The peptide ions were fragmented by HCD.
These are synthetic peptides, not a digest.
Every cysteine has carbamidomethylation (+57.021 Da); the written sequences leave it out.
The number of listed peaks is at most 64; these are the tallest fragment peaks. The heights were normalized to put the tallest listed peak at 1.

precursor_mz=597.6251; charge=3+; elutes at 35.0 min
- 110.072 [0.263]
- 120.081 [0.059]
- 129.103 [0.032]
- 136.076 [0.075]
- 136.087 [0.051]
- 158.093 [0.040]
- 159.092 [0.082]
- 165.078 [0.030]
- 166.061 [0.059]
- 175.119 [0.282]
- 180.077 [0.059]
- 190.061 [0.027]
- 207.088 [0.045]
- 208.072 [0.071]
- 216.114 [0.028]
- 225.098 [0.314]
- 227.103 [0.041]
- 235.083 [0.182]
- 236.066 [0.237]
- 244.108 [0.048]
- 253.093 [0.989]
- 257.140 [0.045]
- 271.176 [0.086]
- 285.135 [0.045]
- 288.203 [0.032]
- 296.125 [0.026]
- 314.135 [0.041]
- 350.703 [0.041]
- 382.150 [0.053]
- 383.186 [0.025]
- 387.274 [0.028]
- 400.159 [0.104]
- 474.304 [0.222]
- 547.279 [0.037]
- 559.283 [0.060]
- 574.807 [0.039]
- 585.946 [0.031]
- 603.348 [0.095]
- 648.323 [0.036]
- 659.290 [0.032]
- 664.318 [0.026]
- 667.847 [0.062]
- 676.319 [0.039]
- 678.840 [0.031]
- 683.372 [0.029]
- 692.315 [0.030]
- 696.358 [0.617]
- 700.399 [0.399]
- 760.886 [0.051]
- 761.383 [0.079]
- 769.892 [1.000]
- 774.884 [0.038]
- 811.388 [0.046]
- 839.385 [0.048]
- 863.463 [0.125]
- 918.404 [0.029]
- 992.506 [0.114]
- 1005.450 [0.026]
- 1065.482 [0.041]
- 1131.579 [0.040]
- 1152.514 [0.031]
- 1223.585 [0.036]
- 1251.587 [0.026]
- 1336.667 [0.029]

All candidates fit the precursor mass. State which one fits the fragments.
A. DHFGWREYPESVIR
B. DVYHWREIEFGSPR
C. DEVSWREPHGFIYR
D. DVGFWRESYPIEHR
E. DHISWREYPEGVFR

A fits best. Matching b and y ions: 16 for A, 1 for B, 1 for C, 2 for D and 3 for E.

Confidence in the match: 0.99
Interpreted peaks: 110.072 [Imm-H], 120.081 [Imm-F], 136.076 [Imm-Y], 158.093 [y1-NH3+], 159.092 [Imm-W], 175.119 [y1+], 216.114 [int(GW-CO)], 225.098 [a2+], 227.103 [int(PE)], 235.083 [b2-H2O+], 244.108 [int(GW)], 253.093 [b2+], 257.140 [int(HF-CO)], 271.176 [y2-NH3+], 285.135 [int(HF)], 288.203 [y2+], 296.125 [int(PES-H2O)], 314.135 [int(PES)], 350.703 [y6++], 382.150 [b3-H2O+], 387.274 [y3+], 400.159 [b3+], 474.304 [y4+], 547.279 [int(FGWR)], 559.283 [y13+++], 574.807 [y9++], 603.348 [y5+], 659.290 [b10++], 667.847 [y10++], 683.372 [y6-NH3+], 696.358 [y11++], 700.399 [y6+], 760.886 [y12-H2O++], 761.383 [y12-NH3++], 769.892 [y12++], 863.463 [y7+], 992.506 [y8+], 1131.579 [y9-NH3+]